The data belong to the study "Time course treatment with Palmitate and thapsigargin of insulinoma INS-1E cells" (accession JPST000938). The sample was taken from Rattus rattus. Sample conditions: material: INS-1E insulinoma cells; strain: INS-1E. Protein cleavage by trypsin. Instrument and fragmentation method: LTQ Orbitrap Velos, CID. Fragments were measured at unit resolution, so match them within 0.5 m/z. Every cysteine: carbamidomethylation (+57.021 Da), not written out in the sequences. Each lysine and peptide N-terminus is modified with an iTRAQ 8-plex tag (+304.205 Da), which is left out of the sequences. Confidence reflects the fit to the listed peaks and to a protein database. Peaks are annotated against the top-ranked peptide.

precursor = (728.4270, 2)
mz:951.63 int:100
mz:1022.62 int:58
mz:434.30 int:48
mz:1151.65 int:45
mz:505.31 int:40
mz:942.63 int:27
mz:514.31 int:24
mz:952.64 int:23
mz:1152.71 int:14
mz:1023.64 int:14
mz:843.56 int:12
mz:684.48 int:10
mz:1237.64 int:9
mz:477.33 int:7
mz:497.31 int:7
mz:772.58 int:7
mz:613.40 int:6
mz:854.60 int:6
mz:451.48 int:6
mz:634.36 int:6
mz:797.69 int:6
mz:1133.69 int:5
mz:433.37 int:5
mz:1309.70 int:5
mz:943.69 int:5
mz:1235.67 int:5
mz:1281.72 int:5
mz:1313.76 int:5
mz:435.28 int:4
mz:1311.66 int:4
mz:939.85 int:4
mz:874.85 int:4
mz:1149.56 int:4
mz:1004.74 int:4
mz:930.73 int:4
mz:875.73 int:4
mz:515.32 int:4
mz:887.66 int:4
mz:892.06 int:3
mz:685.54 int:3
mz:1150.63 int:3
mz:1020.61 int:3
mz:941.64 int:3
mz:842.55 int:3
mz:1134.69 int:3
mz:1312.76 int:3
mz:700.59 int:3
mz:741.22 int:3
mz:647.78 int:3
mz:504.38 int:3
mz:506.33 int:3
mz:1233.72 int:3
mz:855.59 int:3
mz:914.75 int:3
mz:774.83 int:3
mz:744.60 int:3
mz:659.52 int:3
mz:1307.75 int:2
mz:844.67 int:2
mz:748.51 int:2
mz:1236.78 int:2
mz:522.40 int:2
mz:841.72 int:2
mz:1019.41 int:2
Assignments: 434.30 (b1), 435.28 (b1 iso1), 477.33 (a2), 497.31 (y4-NH3), 505.31 (b2), 506.33 (b2 iso1), 514.31 (y4), 515.32 (y4 iso1), 613.40 (y5), 659.52 (b4), 684.48 (y6), 685.54 (y6 iso1), 772.58 (b5), 843.56 (b6), 844.67 (b6 iso1), 854.60 (y8), 855.59 (y8 iso1), 942.63 (b7), 943.69 (b7 iso1), 951.63 (y9), 952.64 (y9 iso1), 1004.74 (y10-H2O), 1022.62 (y10), 1023.64 (y10 iso1), 1281.72 (b10)
Possible identities:
1) EAPGLAVPLER: 99%
Modifications: only the fixed ones
Theoretical neutral mass: 1454.8400 Da
Precursor error: -0.4 ppm
Matched intensity: 68%
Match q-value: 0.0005
Precursor neutral mass: 1454.839 Da
Order taken from the database: P8-E10